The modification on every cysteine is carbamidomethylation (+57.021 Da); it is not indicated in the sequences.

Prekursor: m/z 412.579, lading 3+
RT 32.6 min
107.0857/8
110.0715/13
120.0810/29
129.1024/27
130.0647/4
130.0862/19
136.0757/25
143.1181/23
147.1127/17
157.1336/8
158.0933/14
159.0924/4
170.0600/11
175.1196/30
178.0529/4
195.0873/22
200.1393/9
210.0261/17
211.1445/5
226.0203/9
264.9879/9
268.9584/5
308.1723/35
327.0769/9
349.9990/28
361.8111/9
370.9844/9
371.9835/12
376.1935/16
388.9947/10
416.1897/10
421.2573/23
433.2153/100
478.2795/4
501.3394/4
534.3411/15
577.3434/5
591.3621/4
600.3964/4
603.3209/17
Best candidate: GHLLLVGIGGSGR (very high, 99%)
PTMs: none | Protein match: Dynein axonemal heavy chain 3 (DNAH3, Q8TD57) | Species: Homo sapiens | Order not fixed by the main ion series: G1-H2, G7-I8, G10-G12
Explained peaks:
107.0857/8 (n/a)
110.0715/13 (imm(H))
120.0810/29 (n/a)
129.1024/27 (n/a)
130.0647/4 (n/a)
130.0862/19 (n/a)
136.0757/25 (n/a)
143.1181/23 (n/a)
147.1127/17 (n/a)
157.1336/8 (n/a)
158.0933/14 (y1-NH3)
159.0924/4 (n/a)
170.0600/11 (n/a)
175.1196/30 (y1)
178.0529/4 (n/a)
195.0873/22 (b2)
200.1393/9 (n/a)
210.0261/17 (n/a)
211.1445/5 (n/a)
226.0203/9 (n/a)
264.9879/9 (n/a)
268.9584/5 (n/a)
308.1723/35 (b3)
327.0769/9 (n/a)
349.9990/28 (n/a)
361.8111/9 (n/a)
370.9844/9 (n/a)
371.9835/12 (n/a)
376.1935/16 (y4)
388.9947/10 (n/a)
416.1897/10 (y5-NH3)
421.2573/23 (b4)
433.2153/100 (y5)
478.2795/4 (n/a)
501.3394/4 (n/a)
534.3411/15 (b5)
577.3434/5 (n/a)
591.3621/4 (n/a)
600.3964/4 (n/a)
603.3209/17 (y7)

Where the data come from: The sample is from Homo sapiens. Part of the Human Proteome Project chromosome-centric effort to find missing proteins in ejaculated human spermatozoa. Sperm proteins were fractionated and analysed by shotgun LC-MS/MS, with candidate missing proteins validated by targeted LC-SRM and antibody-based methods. Sample conditions: material: ejaculated spermatozoa. Proteins were digested with trypsin. MS2 fragmentation method: HCD.